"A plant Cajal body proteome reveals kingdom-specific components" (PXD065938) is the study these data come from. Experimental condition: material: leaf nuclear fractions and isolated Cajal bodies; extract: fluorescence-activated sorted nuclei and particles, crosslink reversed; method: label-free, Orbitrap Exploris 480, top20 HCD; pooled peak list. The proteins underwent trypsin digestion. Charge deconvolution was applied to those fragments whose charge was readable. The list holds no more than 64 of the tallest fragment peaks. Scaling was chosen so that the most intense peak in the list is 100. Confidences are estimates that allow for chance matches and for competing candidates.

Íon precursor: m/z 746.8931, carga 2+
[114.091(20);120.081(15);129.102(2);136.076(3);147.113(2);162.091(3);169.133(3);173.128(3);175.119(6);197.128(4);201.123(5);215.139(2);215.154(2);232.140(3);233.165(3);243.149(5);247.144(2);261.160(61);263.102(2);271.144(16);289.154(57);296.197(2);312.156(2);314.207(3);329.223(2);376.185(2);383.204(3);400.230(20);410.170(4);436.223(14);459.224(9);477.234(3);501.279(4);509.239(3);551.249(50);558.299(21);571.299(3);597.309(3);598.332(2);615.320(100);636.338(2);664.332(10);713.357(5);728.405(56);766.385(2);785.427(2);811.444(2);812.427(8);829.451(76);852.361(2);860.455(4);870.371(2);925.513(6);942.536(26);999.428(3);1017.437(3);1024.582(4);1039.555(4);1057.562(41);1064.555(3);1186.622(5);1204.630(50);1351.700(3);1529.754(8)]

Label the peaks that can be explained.
175.119 [y1] | 232.140 [y2] | 400.230 [y4] | 501.279 [y5] | 558.299 [y6] | 615.320 [y7] | 728.405 [y8] | 829.451 [y9] | 942.536 [y10] | 1057.562 [y11] | 1204.630 [y12] | 1351.700 [y13] | 289.154 [b2] | 436.223 [b3] | 551.249 [b4] | 664.332 [b5] | 383.204 [y4-17] | 597.309 [y7-18] | 811.444 [y9-18] | 812.427 [y9-17] | 925.513 [y10-17] | 1039.555 [y11-18] | 1186.622 [y12-18] | 271.144 [b2-18] | 860.455 [b7-18] | 114.091 [a1] | 261.160 [a2] | 636.338 [a5] | 197.128 [internal-LT-18] | 215.139 [internal-LT] | 263.102 [internal-FD] | 376.185 [internal-FDL] | 410.170 [internal-FFD] | 477.234 [internal-FDLT] | 120.081 [imm(F)]

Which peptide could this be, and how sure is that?
1. [+42.0106]-VFFDLTIGGTPAGR: 0.85

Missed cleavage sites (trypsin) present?
Zero.

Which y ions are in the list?
y1, y2, y4, y5, y6, y7, y8, y9, y10, y11, y12 and y13.

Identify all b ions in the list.
b2, b3, b4 and b5.